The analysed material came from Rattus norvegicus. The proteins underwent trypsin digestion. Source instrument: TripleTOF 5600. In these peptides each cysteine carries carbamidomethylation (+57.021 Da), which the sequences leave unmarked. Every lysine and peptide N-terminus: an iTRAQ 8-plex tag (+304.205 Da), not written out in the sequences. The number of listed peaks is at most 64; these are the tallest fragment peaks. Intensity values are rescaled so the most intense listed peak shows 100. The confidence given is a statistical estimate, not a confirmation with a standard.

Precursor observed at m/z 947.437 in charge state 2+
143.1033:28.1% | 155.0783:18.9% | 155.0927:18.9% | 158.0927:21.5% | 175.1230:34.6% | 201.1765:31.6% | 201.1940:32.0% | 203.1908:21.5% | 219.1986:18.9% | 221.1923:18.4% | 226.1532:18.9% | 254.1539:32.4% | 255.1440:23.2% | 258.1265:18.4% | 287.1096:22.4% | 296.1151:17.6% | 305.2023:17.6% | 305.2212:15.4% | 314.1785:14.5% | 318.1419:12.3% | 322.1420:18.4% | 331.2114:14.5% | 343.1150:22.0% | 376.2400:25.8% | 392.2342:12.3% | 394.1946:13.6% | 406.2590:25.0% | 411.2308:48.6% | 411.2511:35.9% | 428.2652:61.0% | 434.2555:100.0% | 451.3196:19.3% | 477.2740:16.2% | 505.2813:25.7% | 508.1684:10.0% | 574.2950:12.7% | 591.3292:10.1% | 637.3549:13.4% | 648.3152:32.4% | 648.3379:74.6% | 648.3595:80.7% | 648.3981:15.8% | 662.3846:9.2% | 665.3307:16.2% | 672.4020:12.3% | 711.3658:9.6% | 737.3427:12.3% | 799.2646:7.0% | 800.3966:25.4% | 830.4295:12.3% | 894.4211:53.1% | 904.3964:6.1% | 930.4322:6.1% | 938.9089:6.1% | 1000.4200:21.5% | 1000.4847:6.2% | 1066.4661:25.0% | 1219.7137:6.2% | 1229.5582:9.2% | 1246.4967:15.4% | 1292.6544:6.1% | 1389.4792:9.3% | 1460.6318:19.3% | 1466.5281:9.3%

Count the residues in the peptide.
Residue count: 14.

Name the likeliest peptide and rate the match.
EACYGDMDGYPGVR
Confidence: 0.99
Competing matches: n/a

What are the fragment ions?
158.0927  y1-17
175.1230  y1
314.1785  y3-17
331.2114  y3
406.2590  a1
411.2308  y4-17
428.2652  y4
434.2555  b1
574.2950  y5-17
591.3292  y5
648.3379  y6
665.3307  b3
894.4211  y8
938.9089  parent-17^2+
1000.4200  b6
1066.4661  y10
1246.4967  b8